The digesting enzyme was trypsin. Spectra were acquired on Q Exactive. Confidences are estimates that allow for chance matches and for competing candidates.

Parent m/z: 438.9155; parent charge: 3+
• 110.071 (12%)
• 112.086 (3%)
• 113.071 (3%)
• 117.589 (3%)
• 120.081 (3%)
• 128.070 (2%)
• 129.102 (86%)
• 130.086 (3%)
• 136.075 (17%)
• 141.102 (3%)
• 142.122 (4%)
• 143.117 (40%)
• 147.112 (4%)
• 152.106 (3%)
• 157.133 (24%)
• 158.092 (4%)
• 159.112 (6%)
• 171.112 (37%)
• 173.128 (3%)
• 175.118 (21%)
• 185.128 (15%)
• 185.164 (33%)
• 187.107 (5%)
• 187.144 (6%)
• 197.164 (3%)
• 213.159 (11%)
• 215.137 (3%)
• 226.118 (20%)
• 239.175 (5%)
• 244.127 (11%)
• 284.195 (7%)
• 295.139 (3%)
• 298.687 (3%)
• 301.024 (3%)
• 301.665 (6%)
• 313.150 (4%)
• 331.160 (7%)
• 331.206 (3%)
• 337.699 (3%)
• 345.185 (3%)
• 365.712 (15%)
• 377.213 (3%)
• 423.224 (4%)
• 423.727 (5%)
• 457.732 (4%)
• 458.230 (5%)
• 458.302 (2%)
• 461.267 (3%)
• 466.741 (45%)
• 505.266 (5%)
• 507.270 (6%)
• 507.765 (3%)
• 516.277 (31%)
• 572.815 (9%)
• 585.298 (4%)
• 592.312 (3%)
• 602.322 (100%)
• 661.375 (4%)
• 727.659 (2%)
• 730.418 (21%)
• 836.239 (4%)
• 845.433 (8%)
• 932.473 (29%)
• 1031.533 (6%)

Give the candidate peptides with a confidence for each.
VAIVSDKPQTTR, secure, 99%

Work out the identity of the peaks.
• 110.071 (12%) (?)
• 112.086 (3%) (Imm-R-NH3)
• 113.071 (3%) (?)
• 117.589 (3%) (?)
• 120.081 (3%) (?)
• 128.070 (2%) (?)
• 129.102 (86%) (?)
• 130.086 (3%) (?)
• 136.075 (17%) (?)
• 141.102 (3%) (?)
• 142.122 (4%) (?)
• 143.117 (40%) (a(2))
• 147.112 (4%) (?)
• 152.106 (3%) (?)
• 157.133 (24%) (int(AI-CO))
• 158.092 (4%) (y(1)-NH3)
• 159.112 (6%) (int(VS-CO))
• 171.112 (37%) (b(2))
• 173.128 (3%) (?)
• 175.118 (21%) (y(1))
• 185.128 (15%) (int(AI))
• 185.164 (33%) (int(IV-CO))
• 187.107 (5%) (int(VS))
• 187.144 (6%) (?)
• 197.164 (3%) (?)
• 213.159 (11%) (int(IV))
• 215.137 (3%) (?)
• 226.118 (20%) (int(PQ))
• 239.175 (5%) (?)
• 244.127 (11%) (int(DK))
• 284.195 (7%) (b(3))
• 295.139 (3%) (?)
• 298.687 (3%) (?)
• 301.024 (3%) (?)
• 301.665 (6%) (y(5)^2+)
• 313.150 (4%) (int(SDK-H2O))
• 331.160 (7%) (int(SDK))
• 331.206 (3%) (?)
• 337.699 (3%) (?)
• 345.185 (3%) (?)
• 365.712 (15%) (y(6)^2+)
• 377.213 (3%) (y(3))
• 423.224 (4%) (y(7)^2+)
• 423.727 (5%) (y(7)^2+ isotope)
• 457.732 (4%) (y(8)-H2O^2+)
• 458.230 (5%) (y(8)-NH3^2+)
• 458.302 (2%) (?)
• 461.267 (3%) (?)
• 466.741 (45%) (y(8)^2+)
• 505.266 (5%) (y(4))
• 507.270 (6%) (y(9)-H2O^2+)
• 507.765 (3%) (y(9)-NH3^2+)
• 516.277 (31%) (y(9)^2+)
• 572.815 (9%) (y(10)^2+)
• 585.298 (4%) (y(5)-NH3)
• 592.312 (3%) (?)
• 602.322 (100%) (y(5))
• 661.375 (4%) (?)
• 727.659 (2%) (?)
• 730.418 (21%) (y(6))
• 836.239 (4%) (?)
• 845.433 (8%) (y(7))
• 932.473 (29%) (y(8))
• 1031.533 (6%) (y(9))

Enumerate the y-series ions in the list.
y1, y3, y4, y5, y6, y7, y8, y9 and y10.

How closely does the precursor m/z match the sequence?
From the calculated m/z, 438.9174, an error of -4.3 ppm follows.